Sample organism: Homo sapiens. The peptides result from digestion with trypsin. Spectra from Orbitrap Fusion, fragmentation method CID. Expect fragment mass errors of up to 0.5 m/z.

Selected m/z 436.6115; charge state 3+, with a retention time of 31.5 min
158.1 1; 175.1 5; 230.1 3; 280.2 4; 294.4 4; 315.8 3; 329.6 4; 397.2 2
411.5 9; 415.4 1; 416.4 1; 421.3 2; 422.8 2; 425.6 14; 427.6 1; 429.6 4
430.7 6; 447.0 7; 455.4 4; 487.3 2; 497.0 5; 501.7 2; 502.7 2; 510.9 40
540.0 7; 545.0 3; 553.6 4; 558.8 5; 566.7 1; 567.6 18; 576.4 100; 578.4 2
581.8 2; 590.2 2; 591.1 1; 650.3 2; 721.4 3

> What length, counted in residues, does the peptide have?
Residue count: 7.

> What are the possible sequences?
[TMT6plex]-K[TMT6plex]AYAQIR - near certain, 99%

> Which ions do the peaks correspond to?
175.1,y1
294.4,b1 2+
411.5,b3 2+
430.7,parent-H2O 3+
447.0,b4 2+
487.3,y4
510.9,b5 2+
567.6,b6 2+
650.3,y5
721.4,y6

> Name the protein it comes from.
Alpha-aminoadipic semialdehyde dehydrogenase (ALDH7A1, P49419), residues 352 to 358.